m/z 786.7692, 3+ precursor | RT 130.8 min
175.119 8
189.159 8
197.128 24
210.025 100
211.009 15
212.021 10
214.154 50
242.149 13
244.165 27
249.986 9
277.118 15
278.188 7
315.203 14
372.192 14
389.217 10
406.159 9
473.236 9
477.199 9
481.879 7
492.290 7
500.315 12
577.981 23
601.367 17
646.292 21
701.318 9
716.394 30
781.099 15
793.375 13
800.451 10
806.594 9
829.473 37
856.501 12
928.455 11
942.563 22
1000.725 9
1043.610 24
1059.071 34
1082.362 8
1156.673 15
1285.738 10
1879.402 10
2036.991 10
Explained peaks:
- 244.165: y2
- 315.203: y3
- 500.315: y5
- 601.367: y6
- 716.394: y7
- 829.473: y8
- 942.563: y9
- 1043.610: y10
- 856.501: y16(2+)
- 1059.071: y19(2+)
- 242.149: b2
- 389.217: b3
- 372.192: b3-NH3
- 701.318: b6-NH3
- 214.154: a2
- 781.099: precursor-NH3(3+)
- 277.118: internal FE
- 406.159: internal FEE
- 477.199: internal FEEA
Rank 1: QLFEEAIDKQLTLLDTGKAPK (prob. 0.99)
PTMs: none; Calculated monoisotopic mass: 2357.2842 Da; Mass error: +0.7 ppm; Backbone bonds with an ion: 11 of 20; Measured neutral mass: 2357.286 Da

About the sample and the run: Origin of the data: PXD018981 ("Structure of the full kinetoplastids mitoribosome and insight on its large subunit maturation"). Organisms in this study: Leishmania tarentolae and Trypanosoma cruzi cruzi. Protease: trypsin. Instrument | Q Exactive.